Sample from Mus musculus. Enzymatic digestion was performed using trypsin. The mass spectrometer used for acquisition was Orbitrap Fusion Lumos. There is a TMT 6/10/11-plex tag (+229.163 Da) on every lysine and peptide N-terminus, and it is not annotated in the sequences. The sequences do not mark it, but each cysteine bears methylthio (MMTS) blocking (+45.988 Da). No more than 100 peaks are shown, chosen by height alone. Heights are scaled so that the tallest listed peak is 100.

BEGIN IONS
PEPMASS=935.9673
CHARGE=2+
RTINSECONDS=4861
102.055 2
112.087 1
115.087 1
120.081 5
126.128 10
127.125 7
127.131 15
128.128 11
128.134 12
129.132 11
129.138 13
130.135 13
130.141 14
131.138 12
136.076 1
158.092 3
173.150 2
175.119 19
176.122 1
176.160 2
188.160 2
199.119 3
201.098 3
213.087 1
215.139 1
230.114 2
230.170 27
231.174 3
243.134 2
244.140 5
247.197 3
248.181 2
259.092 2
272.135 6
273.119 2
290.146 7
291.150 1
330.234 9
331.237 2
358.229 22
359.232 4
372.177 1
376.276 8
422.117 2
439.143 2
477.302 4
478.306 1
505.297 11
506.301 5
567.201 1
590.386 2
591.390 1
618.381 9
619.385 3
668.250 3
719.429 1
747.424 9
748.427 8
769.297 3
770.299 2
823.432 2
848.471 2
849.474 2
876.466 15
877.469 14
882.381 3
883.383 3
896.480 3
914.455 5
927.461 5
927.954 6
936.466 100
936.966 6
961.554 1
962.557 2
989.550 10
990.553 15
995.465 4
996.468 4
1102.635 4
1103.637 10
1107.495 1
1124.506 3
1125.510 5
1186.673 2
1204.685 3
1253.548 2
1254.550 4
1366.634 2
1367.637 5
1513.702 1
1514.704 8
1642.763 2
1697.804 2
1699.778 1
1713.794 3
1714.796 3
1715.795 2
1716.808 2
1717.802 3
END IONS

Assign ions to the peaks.
175.119 y1
290.146 y2
439.143 y3
567.201 y4
668.250 y5
769.297 y6
882.381 y7
995.465 y8
1124.506 y9
1253.548 y10
1366.634 y11
1513.702 y12
358.229 b1
505.297 b2
618.381 b3
747.424 b4
876.466 b5
989.550 b6
1102.635 b7
158.092 y1-NH3
272.135 y2-H2O
273.119 y2-NH3
422.117 y3-NH3
330.234 a1
477.302 a2
590.386 a3
719.429 a4
848.471 a5
961.554 a6
215.139 LT internal
230.114 TQ internal
243.134 LE internal
259.092 EE internal
372.177 LEE internal
102.055 Imm-E
112.087 Imm-R-NH3
120.081 Imm-F
230.170 cleaved tag
126.128 reporter
127.125 reporter
127.131 reporter
128.128 reporter
128.134 reporter
129.132 reporter
129.138 reporter
130.135 reporter
130.141 reporter
131.138 reporter
176.122 y1 isotope
231.174 cleaved tag isotope
291.150 y2 isotope
331.237 a1 isotope
359.232 b1 isotope
478.306 a2 isotope
506.301 b2 isotope
591.390 a3 isotope
619.385 b3 isotope
748.427 b4 isotope
770.299 y6 isotope
849.474 a5 isotope
877.469 b5 isotope
883.383 y7 isotope
996.468 y8 isotope

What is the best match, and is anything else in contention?
QFLEELLTTQCDR
Match confidence: 99%
Runners-up: n/a

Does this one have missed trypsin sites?
None.

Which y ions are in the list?
y1, y2, y3, y4, y5, y6, y7, y8, y9, y10, y11 and y12.

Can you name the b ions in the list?
b1, b2, b3, b4, b5, b6 and b7.